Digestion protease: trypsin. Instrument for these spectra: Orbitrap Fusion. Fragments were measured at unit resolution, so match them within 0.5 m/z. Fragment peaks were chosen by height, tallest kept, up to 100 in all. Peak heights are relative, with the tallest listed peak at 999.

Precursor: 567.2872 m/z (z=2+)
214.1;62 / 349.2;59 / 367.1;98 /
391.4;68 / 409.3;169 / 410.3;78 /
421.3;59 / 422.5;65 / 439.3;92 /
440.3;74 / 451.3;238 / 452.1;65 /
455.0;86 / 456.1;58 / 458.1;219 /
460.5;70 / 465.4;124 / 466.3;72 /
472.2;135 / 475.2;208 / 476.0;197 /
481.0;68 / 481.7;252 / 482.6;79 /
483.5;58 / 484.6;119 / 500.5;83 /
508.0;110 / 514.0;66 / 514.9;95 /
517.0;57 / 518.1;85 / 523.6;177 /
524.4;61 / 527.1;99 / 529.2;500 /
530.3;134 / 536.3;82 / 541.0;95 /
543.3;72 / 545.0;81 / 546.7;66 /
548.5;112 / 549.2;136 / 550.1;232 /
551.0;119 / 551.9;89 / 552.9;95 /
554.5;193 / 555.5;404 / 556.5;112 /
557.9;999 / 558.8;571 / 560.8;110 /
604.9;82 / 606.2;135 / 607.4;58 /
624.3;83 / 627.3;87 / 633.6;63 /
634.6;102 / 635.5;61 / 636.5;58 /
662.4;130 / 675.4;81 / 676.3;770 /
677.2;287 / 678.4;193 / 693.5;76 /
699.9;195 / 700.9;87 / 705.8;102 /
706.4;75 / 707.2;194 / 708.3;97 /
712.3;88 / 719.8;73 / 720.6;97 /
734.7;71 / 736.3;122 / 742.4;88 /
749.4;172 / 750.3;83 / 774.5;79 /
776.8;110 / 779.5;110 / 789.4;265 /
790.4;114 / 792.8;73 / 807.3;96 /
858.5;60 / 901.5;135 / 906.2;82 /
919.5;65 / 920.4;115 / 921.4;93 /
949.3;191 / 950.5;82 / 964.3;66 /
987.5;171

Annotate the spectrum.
[(557.9, "prec-H2O++"), (676.3, "y6"), (529.2, "y5"), (677.2, "y6 M+1"), (789.4, "y7"), (458.1, "b4"), (475.2, "y8++"), (949.3, "y8"), (472.2, "y4"), (530.3, "y5 M+1"), (790.4, "y7 M+1"), (950.5, "y8 M+1"), (858.5, "b8")]

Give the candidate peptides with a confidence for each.
SPC(cam)IFGPVEK, high

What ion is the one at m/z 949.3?
m/z 949.3 represents y8, namely the last 8 residues (CIFGPVEK), charge 1+.

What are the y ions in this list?
y4, y5, y6, y7 and y8.

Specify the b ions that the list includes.
b4 and b8.

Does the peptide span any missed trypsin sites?
Zero missed sites.